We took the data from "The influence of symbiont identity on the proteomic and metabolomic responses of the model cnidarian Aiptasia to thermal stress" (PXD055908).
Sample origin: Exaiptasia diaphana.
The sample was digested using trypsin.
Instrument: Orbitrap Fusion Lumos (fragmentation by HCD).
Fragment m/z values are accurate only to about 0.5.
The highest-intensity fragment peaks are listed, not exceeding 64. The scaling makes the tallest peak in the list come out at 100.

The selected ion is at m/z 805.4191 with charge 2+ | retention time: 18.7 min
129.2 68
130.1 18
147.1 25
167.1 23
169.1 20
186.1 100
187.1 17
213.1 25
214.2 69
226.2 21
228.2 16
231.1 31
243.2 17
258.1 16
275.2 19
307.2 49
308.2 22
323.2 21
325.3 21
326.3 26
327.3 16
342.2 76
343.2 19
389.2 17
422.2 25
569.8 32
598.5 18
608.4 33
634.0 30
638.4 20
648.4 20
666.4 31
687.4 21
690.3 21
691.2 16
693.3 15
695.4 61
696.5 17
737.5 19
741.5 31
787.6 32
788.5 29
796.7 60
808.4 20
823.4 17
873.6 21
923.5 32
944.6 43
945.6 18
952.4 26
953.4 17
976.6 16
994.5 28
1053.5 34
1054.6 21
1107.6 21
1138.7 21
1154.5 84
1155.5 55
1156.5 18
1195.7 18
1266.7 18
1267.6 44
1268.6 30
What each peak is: 147.1 is y1 +K, 275.2 is y2 +K, 389.2 is y3 +N, 687.4 is y6 +ALN, 873.6 is y8 +AD, 944.6 is y9 +A, 1138.7 is y10 +H(+57.02), 569.8 is y10^2+, 1195.7 is y11 +G, 1266.7 is y12 +A, 634.0 is y12^2+, 231.1 is b2 +ET, 666.4 is b6, 737.5 is b7 +A, 808.4 is b8 +A, 923.5 is b9 +D, 994.5 is b10 +A, 1107.6 is b11 +L, 129.2 is y1-18, 213.1 is b2-18, 326.3 is b3-18, 648.4 is b6-18, 976.6 is b10-18, 638.4 is a6, 598.5 is y11^2+ or y5-18, 796.7 is parent-18^2+, 945.6 is y9 M+1
Likeliest peptide: ETIAGH(+57.02)AADALNNKK (0.90)
Formula: C67H112N22O24; Cleavages seen: 13 of 14; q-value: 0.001; Measured neutral mass: 1608.824 Da